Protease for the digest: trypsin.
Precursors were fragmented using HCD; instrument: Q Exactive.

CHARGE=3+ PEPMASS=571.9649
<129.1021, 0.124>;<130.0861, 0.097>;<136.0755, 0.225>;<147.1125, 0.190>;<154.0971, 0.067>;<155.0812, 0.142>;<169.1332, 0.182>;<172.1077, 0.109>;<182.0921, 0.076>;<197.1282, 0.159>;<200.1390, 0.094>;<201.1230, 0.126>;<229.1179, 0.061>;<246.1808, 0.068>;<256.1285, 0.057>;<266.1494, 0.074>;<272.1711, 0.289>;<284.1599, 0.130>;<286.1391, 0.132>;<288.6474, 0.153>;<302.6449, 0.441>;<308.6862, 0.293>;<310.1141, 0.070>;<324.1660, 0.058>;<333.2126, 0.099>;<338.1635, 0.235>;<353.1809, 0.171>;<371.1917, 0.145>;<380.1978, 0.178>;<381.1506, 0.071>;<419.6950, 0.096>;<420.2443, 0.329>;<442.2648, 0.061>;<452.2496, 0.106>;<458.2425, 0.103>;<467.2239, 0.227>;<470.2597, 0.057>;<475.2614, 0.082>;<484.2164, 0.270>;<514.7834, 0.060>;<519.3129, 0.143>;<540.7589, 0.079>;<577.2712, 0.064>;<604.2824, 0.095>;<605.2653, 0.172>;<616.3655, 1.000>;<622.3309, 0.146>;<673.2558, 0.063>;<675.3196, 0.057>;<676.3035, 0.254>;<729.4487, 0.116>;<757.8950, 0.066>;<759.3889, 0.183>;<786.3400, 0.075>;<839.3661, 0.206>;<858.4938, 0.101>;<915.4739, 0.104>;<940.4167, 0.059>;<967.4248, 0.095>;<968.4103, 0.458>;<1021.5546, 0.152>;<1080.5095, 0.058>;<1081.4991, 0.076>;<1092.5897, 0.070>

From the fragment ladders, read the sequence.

For precursor m/z 571.9649 and charge 3+: neutral mass 1712.873 Da.

y series, read from the C-terminus, starting from water plus a proton (19.018):
y1 147.1125: +128.0947 = K
y2 246.1808: +99.0683 = V
y3 333.2126: +87.0318 = S
y4 420.2443: +87.0317 = S
y5 519.3129: +99.0686 = V
y6 616.3655: +97.0526 = P
y7 729.4487: +113.0832 = L/I
y8 858.4938: +129.0451 = E
y9 1021.5546: +163.0608 = Y
y10 1092.5897: +71.0351 = A
Taking the last y ion from MH+ leaves 621.29 = an open gap

The steps fix <gap 621.29>AYELPVSSVK, where a mass stands for residues that they leave open. Leu and Ile weigh the same, so both are written L.

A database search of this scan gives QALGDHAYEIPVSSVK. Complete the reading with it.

QALGDH accounts for the 621.29 gap (calc. 621.287).
Whole peptide: calculated 1712.873 Da, measured 1712.873.

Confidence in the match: 99%
Labelled peaks: y1-H2O = 129.10, y1-NH3 = 130.09, imm(Y) = 136.08, y1 = 147.11, internal PV-CO = 169.13, a2 = 172.11, b2-H2O = 182.09, internal PV = 197.13, y2 = 246.18, internal PVS-H2O = 266.15, internal PVS = 284.16, internal LGD = 286.14, b6-H2O++ = 302.64, y6++ = 308.69, internal GDH = 310.11, y3 = 333.21, b7-H2O++ = 338.16, b4-NH3 = 353.18, internal PVSS = 371.19, internal GDHA = 381.15, b8-H2O++ = 419.70, y4 = 420.24, b5-H2O = 467.22, internal PVSSV = 470.26, b9-H2O++ = 484.22, y5 = 519.31, b10-H2O++ = 540.76, b6-H2O = 604.28, b6-NH3 = 605.27, y6 = 616.37, b7-H2O = 675.32, b7-NH3 = 676.30, y7 = 729.45, y14++ = 757.90, b8-NH3 = 839.37, y8 = 858.49, b9-H2O = 967.42, b9-NH3 = 968.41, y9 = 1021.55, b10-H2O = 1080.51, b10-NH3 = 1081.50, y10 = 1092.59